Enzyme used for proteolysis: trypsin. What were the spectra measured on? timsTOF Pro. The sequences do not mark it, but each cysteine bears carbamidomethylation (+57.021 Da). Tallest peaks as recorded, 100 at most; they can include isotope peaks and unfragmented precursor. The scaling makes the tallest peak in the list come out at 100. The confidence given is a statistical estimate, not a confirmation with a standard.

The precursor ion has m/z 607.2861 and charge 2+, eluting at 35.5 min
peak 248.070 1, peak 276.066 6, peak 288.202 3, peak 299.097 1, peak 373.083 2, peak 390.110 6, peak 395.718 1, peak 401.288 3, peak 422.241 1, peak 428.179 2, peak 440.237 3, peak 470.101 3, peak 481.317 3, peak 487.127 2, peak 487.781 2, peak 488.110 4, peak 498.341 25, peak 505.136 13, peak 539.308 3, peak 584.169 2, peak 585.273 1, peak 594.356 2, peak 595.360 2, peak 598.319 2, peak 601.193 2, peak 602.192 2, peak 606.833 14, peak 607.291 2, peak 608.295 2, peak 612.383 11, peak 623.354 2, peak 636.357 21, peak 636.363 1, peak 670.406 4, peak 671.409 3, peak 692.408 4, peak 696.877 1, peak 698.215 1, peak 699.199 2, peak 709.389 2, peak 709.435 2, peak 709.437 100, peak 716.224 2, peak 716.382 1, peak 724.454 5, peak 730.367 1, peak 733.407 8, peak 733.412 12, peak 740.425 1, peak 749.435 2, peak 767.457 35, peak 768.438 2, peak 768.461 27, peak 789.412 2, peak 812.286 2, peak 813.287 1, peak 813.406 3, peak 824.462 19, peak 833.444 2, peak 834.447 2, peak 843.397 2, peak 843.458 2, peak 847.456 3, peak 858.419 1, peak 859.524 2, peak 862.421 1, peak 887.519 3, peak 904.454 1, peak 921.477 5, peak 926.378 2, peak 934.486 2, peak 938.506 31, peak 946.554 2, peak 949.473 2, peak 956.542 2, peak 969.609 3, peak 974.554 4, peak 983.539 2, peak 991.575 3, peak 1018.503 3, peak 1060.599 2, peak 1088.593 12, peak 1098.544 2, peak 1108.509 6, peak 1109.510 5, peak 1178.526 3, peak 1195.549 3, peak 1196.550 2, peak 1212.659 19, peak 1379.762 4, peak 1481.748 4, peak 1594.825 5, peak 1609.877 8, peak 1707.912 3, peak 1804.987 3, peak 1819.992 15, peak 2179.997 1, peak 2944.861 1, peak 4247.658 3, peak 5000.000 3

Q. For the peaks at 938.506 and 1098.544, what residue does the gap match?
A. The gap is 160.038, which matches cysteine (C) with carbamidomethylation, residue mass 160.031.

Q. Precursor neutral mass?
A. A neutral mass of 1212.558 Da follows from (m/z − 1.00728) × 2.

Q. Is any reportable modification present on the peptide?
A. Modifications to report: none.

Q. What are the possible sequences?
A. DCNDPNPLIR
Confidence: confident
Alternatives: none

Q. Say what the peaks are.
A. 938.51 (y8), 498.34 (y4), 824.46 (y7), 505.14 (b4), 612.38 (y5), 390.11 (b3), 276.07 (b2), 921.48 (y8-NH3), 488.11 (b4-NH3), 692.41 (y6-NH3), 288.20 (y2), 401.29 (y3), 481.32 (y4-NH3), 709.44 (y6), 1098.54 (y9), 487.13 (b4-H2O), 584.17 (b5-H2O), 716.22 (b6), 607.29 (p++), 373.08 (b3-NH3), 926.38 (b8), 699.20 (b6-NH3), 698.22 (b6-H2O), 248.07 (a2), 422.24 (int PNPL)

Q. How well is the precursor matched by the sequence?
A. With a calculated m/z of 607.2851, the error comes to +1.6 ppm.

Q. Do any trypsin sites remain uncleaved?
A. Missed cleavages: none.

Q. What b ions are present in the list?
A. b2, b3, b4, b6 and b8.

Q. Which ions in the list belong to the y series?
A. y2, y3, y4, y5, y6, y7, y8 and y9.